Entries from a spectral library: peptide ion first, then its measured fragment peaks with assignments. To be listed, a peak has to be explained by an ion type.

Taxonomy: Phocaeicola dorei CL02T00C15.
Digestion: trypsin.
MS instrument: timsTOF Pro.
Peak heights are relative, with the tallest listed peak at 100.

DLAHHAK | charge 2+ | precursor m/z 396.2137
229.116 / 9 [b2]
246.636 / 5 [y4^2]
272.161 / 5 [a3]
282.158 / 5 [y5^2]
338.695 / 9 [y6^2]
346.161 / 28 [internal AHH]
355.209 / 40 [y3]
417.198 / 16 [internal AHHA]
437.217 / 12 [b4]
492.267 / 43 [y4]
546.275 / 8 [y5-17]
563.302 / 100 [y5]
574.277 / 9 [b5]
Chance of being right: 98%

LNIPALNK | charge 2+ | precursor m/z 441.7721
228.135 / 11 [b2]
261.156 / 8 [y2]
271.668 / 4 [y5^2]
282.180 / 5 [internal IPA]
324.194 / 2 [b3-17]
357.217 / 4 [y3-17]
374.235 / 3 [y3]
395.268 / 3 [internal IPAL]
396.226 / 4 [internal NIPA]
445.277 / 10 [y4]
525.304 / 4 [y5-17]
542.328 / 100 [y5]
638.389 / 5 [y6-17]
655.414 / 19 [y6]
752.428 / 5 [y7-17]
769.456 / 12 [y7]
Chance of being right: 99%